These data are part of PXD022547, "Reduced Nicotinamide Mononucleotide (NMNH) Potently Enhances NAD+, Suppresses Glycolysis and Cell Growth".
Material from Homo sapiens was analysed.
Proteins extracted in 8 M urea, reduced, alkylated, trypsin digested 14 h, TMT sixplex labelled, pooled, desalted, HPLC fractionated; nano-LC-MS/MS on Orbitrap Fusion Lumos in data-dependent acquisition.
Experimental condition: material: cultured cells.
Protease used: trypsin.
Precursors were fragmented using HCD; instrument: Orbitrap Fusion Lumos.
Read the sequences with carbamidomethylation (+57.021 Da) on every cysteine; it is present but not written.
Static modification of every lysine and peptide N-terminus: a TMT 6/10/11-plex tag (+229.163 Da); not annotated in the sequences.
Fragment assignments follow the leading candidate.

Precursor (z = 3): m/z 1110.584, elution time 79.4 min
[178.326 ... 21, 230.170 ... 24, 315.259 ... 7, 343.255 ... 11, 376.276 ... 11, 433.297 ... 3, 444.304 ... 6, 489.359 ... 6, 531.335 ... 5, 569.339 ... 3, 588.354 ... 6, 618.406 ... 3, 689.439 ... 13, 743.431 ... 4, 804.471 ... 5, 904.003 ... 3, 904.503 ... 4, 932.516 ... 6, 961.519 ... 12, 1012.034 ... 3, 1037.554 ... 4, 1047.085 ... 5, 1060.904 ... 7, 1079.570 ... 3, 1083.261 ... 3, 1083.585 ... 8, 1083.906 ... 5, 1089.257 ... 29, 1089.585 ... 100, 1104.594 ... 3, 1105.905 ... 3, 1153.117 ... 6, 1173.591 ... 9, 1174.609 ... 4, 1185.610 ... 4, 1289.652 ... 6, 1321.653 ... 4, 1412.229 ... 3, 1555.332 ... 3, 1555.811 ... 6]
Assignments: y1 at 376.276 | y2 at 489.359 | y3 at 618.406 | y4 at 689.439 | y5 at 804.471 | y6 at 932.516 | b1 at 343.255 | b2 at 444.304 | b3 at 531.335 | b4 at 588.354 | b7 at 961.519 | b9 at 1173.591 | b12++ at 904.003 | b14++ at 1012.034 | y9-H2O at 1289.652 | a1 at 315.259 | p-CH4SO+++ at 1089.257 | p-H2O+++ at 1104.594 | cleaved tag at 230.170 | b12++ M+1 at 904.503 | p-CH4SO+++ M+1 at 1089.585
Top candidate: ITSGPFEPDLYKSEM(+15.99)EVQDAELK
Match confidence: confident
Other contenders: nothing close
Mods: oxidation on M15
Calculated monoisotopic mass: 3328.7357 Da
Intensity explained: 73%
Protein match: Proliferation-associated protein 2G4 (PA2G4, Q9UQ80)
Protein positions: 333-355
Protein's organism: Homo sapiens
Observed mass: 3328.730 Da